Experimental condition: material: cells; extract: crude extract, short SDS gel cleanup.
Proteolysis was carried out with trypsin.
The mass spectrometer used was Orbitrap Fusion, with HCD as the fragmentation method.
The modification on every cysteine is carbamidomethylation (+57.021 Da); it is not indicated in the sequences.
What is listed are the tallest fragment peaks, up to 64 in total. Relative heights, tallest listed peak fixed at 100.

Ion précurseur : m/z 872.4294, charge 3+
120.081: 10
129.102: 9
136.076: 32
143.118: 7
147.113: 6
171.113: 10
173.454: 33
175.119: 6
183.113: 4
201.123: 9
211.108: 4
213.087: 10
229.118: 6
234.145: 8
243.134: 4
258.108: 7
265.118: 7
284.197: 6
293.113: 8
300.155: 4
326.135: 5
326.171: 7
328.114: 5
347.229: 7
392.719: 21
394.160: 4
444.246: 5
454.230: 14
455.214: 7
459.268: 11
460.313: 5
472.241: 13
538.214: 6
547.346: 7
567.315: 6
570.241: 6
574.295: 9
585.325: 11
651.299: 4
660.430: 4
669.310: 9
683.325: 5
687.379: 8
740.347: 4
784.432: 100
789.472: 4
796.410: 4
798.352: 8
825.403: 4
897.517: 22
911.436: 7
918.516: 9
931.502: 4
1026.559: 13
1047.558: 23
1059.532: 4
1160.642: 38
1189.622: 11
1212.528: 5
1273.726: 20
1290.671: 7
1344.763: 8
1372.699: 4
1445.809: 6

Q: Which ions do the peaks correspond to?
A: y1 = 175.119, y4 = 459.268, y5 = 574.295, y6 = 687.379, y7 = 784.432, y7 2+ = 392.719, y8 = 897.517, y9 = 1026.559, y10 = 1189.622, y11 = 1290.671, b2 = 229.118, b6 = 669.310, b7 = 798.352, b8 = 911.436, b11 = 1212.528, b2-H2O = 211.108, b3-H2O = 326.135, b5-H2O = 538.214, b6-H2O = 651.299, a2 = 201.123, DP internal = 213.087, IE internal = 243.134, TY internal = 265.118, YE internal = 293.113, PDI internal = 326.171, DPD internal = 328.114, TYE internal = 394.160, PDIE internal = 455.214, Imm-Y = 136.076

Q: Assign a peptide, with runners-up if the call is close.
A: EVDPDIEIGDELTYELPLDNLGR
Assignment confidence: 99%
Other candidates: none close
Another precursor seems to contribute: GLETAIIEEELSIISK [z=2] - y1 = 147.113, b2 = 171.113, y2 = 234.145, b3 = 300.155, y3 = 347.229, y4 = 460.313, b5 = 472.241, y5 = 547.346, b6 = 585.325, y6 = 660.430, y7 = 789.472, y8 = 918.516, y9 = 1047.558, y10 = 1160.642, y11 = 1273.726, y12 = 1344.763, y13 = 1445.809